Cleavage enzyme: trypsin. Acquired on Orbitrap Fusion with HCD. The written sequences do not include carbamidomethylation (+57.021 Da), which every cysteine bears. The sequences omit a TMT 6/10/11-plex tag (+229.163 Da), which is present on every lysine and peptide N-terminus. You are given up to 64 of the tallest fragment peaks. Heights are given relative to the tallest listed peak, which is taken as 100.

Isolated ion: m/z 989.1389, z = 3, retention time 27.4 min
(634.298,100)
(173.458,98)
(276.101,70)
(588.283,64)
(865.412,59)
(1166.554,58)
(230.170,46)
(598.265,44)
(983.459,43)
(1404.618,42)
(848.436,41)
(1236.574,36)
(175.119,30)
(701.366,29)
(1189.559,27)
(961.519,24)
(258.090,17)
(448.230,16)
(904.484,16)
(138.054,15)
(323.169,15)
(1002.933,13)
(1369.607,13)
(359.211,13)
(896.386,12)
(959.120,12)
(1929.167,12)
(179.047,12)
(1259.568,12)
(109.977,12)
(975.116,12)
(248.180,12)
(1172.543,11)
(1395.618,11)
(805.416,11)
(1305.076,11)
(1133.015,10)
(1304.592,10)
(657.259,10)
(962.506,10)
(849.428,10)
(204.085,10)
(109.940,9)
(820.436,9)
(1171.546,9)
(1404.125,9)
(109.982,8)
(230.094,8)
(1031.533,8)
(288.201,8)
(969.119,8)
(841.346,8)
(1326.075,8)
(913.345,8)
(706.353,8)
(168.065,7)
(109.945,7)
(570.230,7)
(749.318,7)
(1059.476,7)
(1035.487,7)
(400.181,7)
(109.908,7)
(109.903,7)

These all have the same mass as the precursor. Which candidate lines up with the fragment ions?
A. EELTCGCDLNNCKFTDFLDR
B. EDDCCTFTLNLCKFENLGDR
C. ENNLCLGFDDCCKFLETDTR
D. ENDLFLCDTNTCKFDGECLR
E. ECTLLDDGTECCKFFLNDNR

Candidate D, ENDLFLCDTNTCKFDGECLR.

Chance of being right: 0.99
Fragment ions: y5+ at 634.298 | b3+ at 588.283 | y12++ at 865.412 | b15++ at 1166.554 | tag ion at 230.170 | parent-NH3+++ at 983.459 | b5+ at 848.436 | b8+ at 1236.574 | y1+ at 175.119 | b4+ at 701.366 | y17++ at 1189.559 | b6+ at 961.519 | y3+ at 448.230 | y14++ at 1002.933 | b1+ at 359.211 | y7+ at 896.386 | b17++ at 1259.568 | y16++ at 1133.015 | a5+ at 820.436 | y2+ at 288.201 | y6+ at 749.318 | y15++ at 1059.476 | b13++ at 1035.487